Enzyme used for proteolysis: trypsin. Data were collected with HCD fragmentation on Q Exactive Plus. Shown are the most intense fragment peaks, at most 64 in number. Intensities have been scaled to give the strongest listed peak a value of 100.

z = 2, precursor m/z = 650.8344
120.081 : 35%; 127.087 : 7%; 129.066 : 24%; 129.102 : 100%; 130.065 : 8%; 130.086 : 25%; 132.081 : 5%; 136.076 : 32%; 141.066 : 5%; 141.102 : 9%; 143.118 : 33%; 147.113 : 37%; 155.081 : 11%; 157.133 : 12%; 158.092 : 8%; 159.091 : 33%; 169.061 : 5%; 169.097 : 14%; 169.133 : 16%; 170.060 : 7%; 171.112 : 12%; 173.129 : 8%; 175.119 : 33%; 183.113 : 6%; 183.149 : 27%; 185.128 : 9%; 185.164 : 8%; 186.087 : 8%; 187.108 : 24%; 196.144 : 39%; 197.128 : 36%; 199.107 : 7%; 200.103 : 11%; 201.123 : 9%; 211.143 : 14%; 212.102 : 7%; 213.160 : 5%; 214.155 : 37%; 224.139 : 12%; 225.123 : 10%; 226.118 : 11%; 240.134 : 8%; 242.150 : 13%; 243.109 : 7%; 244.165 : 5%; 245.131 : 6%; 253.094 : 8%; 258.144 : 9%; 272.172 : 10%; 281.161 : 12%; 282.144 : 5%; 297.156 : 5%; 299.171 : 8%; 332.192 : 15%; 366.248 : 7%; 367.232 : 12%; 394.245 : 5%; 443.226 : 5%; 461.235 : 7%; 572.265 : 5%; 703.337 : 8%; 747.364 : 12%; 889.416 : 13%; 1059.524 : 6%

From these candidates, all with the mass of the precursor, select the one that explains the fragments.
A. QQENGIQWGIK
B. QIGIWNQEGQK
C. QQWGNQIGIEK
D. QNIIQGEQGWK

Option B.

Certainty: 0.99
Peak labels: 129.10 y1-18 | 214.16 a2 | 147.11 y1 | 159.09 imm W | 130.09 y1-17 | 332.19 y3 | 242.15 b2 | 889.42 y7 | 281.16 b3-18 | 224.14 b2-18 | 225.12 b2-17 | 258.14 y2-17 | 703.34 y6 | 299.17 b3 | 461.24 y4 | 1059.52 y9 | 572.27 y5-17 | 282.14 b3-17 | 443.23 y4-18 | 394.25 b4-18